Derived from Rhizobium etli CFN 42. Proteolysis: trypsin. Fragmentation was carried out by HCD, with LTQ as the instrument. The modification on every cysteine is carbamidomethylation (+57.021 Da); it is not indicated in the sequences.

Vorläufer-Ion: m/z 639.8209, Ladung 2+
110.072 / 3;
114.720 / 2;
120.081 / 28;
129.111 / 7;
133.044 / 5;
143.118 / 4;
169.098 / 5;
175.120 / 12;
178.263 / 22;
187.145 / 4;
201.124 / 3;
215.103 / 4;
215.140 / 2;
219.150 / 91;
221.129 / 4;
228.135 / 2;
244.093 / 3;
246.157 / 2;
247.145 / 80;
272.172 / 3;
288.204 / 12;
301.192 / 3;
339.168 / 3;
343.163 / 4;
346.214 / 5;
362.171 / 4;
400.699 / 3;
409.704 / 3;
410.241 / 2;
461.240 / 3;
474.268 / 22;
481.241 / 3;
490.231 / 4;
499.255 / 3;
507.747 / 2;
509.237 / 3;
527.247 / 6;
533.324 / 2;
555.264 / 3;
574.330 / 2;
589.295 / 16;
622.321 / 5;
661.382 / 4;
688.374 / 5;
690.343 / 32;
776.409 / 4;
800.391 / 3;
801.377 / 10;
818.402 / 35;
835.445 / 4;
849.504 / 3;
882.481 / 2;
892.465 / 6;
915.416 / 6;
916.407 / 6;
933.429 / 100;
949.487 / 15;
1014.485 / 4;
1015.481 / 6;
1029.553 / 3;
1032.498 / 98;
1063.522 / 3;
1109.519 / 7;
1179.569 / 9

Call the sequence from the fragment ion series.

With a charge of 2+, the precursor at m/z 639.8209 amounts to 1277.627 Da as a neutral molecule.

y fragments, read from the C-terminus, starting with one water and one proton (19.018):
y1 175.120: +156.102 = R
y2 288.204: +113.084 = L/I
y? 474.268: +186.064 = a gap consistent with W, or A + D, or E + G
y? 818.402: +344.134 = a gap (residues unknown)
y? 933.429: +115.027 = D
y? 1032.498: +99.069 = V
y? 1179.569: +147.071 = F
Last y ion to MH+: 99.07 = V

Series: b; read from: N-terminus; start: a proton (1.007):
b2 247.145: +246.138 = a gap consistent with F + V
b3 346.214: +99.069 = V
b4 461.240: +115.026 = D
b5 589.295: +128.055 = Q
b6 690.343: +101.048 = T

Between the cleavages of b 690.343 and y 474.268, by the precursor mass: 115.03 = D

Reading, N- to C-terminus: VFVDQTD(186.064 Da)LR (unresolved stretches are given as masses). I and L are not distinguished.

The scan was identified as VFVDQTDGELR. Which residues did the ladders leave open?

186.064 = GE (calculated 186.064)
Peptide mass: 1277.625 Da (calculated).

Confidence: 0.99
Labelled peaks:
m/z 175.120: y1 +R
m/z 288.204: y2 +L
m/z 474.268: y4 +GE
m/z 818.402: y7 +QTD
m/z 409.704: y7++
m/z 933.429: y8 +D
m/z 1032.498: y9 +V
m/z 1179.569: y10 +F
m/z 247.145: b2 +VF
m/z 346.214: b3 +V
m/z 461.240: b4 +D
m/z 589.295: b5 +Q
m/z 690.343: b6 +T
m/z 800.391: y7-H2O
m/z 801.377: y7-NH3
m/z 400.699: y7-H2O++
m/z 915.416: y8-H2O
m/z 916.407: y8-NH3
m/z 1014.485: y9-H2O
m/z 1015.481: y9-NH3
m/z 507.747: y9-H2O++
m/z 219.150: a2
m/z 215.103: int(VD)
m/z 244.093: int(DQ)
m/z 343.163: int(VDQ)
m/z 362.171: int(FVD)
m/z 490.231: int(FVDQ)
m/z 120.081: F immonium